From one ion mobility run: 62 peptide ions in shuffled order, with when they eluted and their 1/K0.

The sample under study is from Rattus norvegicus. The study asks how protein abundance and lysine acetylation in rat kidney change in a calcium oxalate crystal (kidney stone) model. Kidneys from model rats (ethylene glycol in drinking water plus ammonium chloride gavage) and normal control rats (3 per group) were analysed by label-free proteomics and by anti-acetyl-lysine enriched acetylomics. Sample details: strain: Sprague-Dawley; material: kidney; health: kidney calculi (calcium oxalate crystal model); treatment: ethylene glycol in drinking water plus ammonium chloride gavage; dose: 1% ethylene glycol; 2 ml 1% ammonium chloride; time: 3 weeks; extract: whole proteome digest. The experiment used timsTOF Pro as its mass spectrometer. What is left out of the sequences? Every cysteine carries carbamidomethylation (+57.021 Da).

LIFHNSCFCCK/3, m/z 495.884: 31.7 min, 1/K0 0.784
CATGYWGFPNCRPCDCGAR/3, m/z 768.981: 43.4 min, 1/K0 0.903
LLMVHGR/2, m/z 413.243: 15.8 min, 1/K0 0.829
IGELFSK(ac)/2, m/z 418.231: 28.6 min, 1/K0 0.781
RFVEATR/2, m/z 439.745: 8.1 min, 1/K0 0.834
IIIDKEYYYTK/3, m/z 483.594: 34.0 min, 1/K0 0.799
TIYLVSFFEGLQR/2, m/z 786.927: 82.4 min, 1/K0 1.069
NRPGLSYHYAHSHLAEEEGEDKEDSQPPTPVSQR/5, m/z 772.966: 21.8 min, 1/K0 1.002
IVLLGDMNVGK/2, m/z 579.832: 60.0 min, 1/K0 0.916
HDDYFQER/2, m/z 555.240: 13.5 min, 1/K0 0.932
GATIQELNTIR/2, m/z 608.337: 37.7 min, 1/K0 0.939
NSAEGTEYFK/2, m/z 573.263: 19.9 min, 1/K0 0.900
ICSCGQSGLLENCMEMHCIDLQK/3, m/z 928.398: 57.3 min, 1/K0 1.072
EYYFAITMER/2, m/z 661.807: 62.7 min, 1/K0 0.986
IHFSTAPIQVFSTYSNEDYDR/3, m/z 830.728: 69.3 min, 1/K0 1.000
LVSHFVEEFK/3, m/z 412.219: 38.7 min, 1/K0 0.821
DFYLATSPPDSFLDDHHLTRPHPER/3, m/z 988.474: 56.0 min, 1/K0 1.109
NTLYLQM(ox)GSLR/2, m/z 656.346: 47.4 min, 1/K0 0.959
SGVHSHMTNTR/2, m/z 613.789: 6.3 min, 1/K0 0.949
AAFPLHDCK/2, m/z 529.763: 17.7 min, 1/K0 0.910
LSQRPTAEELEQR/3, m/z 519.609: 16.4 min, 1/K0 0.816
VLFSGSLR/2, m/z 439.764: 40.4 min, 1/K0 0.796
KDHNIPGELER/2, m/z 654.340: 12.1 min, 1/K0 0.955
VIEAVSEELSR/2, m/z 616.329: 36.6 min, 1/K0 0.957
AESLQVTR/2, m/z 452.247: 13.7 min, 1/K0 0.813
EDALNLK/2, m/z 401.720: 20.5 min, 1/K0 0.773
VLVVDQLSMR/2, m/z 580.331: 53.7 min, 1/K0 0.943
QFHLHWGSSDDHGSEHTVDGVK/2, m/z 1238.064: 27.1 min, 1/K0 1.325
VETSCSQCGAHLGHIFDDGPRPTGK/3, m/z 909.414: 30.5 min, 1/K0 1.104
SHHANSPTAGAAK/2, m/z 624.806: 4.4 min, 1/K0 0.917
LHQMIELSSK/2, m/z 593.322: 25.3 min, 1/K0 0.937
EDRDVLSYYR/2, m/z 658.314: 30.3 min, 1/K0 1.004
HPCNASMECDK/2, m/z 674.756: 6.5 min, 1/K0 0.973
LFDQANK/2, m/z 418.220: 13.7 min, 1/K0 0.783
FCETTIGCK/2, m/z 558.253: 18.2 min, 1/K0 0.897
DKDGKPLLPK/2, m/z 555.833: 11.4 min, 1/K0 0.936
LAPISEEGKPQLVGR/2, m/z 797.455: 32.3 min, 1/K0 1.120
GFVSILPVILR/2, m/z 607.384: 80.5 min, 1/K0 0.921
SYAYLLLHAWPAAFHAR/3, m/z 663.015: 77.4 min, 1/K0 0.962
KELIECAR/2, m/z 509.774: 10.5 min, 1/K0 0.883
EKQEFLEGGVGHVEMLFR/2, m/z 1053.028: 64.8 min, 1/K0 1.238
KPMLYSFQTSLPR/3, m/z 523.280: 51.8 min, 1/K0 0.840
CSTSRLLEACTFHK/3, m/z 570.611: 25.8 min, 1/K0 0.869
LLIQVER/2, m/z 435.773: 36.8 min, 1/K0 0.836
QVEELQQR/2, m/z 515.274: 10.4 min, 1/K0 0.871
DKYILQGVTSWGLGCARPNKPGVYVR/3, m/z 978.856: 60.2 min, 1/K0 1.109
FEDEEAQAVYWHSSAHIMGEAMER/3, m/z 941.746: 56.6 min, 1/K0 1.056
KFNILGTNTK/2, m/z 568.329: 27.9 min, 1/K0 0.933
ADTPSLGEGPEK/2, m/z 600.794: 18.0 min, 1/K0 0.913
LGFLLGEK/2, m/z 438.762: 57.9 min, 1/K0 0.802
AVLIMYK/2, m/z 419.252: 40.1 min, 1/K0 0.785
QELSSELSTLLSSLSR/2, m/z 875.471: 82.2 min, 1/K0 1.138
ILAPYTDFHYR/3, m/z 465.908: 47.3 min, 1/K0 0.794
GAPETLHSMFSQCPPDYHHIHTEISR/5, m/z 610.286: 45.0 min, 1/K0 0.912
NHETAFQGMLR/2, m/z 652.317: 30.8 min, 1/K0 0.996
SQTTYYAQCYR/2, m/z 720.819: 20.0 min, 1/K0 0.997
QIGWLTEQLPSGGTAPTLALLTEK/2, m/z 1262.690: 80.8 min, 1/K0 1.352
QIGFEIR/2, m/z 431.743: 41.1 min, 1/K0 0.819
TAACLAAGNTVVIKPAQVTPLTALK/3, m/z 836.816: 66.8 min, 1/K0 1.092
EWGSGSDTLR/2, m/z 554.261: 22.7 min, 1/K0 0.893
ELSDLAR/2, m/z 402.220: 18.6 min, 1/K0 0.788
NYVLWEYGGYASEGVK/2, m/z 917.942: 65.8 min, 1/K0 1.145